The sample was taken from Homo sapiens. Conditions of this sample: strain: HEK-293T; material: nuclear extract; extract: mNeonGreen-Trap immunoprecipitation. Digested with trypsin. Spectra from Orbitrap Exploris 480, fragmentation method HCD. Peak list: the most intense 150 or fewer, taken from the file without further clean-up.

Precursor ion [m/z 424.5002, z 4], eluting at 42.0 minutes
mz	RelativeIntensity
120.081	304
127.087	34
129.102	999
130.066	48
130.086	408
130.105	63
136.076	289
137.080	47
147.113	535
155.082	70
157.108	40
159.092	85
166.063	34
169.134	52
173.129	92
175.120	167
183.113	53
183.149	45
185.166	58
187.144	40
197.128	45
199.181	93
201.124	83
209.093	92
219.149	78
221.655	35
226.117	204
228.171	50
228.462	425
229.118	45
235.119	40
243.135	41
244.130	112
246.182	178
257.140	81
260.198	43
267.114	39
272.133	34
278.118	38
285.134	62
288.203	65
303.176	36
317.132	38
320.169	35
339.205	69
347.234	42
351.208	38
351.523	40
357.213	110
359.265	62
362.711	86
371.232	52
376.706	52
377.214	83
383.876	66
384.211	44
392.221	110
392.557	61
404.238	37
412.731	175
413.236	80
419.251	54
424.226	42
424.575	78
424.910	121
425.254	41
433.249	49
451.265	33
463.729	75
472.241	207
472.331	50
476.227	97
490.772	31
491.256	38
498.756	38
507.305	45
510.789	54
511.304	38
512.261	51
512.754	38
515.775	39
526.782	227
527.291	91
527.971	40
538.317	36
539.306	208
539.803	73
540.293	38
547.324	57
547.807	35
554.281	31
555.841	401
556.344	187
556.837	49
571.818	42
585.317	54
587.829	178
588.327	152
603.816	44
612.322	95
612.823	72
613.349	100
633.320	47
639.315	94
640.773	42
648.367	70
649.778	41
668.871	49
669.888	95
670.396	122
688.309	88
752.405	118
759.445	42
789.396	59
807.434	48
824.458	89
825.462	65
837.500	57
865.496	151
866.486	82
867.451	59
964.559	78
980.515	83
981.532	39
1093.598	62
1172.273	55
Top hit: LDKIDPQRQELLVK
Reliability: secure
Not ruled out: none in contention
Theoretical neutral mass: 1693.9727 Da
Error: -0.6 ppm
Backbone bonds with an ion: 11 of 13
Species: Homo sapiens
Assignments:
129.10,y1-H2O
147.11,y1
130.09,y1-NH3
555.84,y9(2+)
472.24,internal DKID
556.34,y9(2+) 13C
246.18,y2
670.40,y11(2+) 13C
752.41,internal PQRQEL
357.21,b3
613.35,y10(2+)
612.32,b10(2+)
669.89,y11(2+)
527.29,internal RQEL
201.12,a2
612.82,b10(2+) 13C
339.21,b3-H2O
130.11,y1-H2O 13C
359.27,y3
547.32,y9-NH3(2+)
585.32,b5
228.17,y2-H2O
668.87,b11(2+)
229.12,b2
507.31,y8(2+)
603.82,b10-NH3(2+)
527.97,y13(3+)
547.81,b9(2+)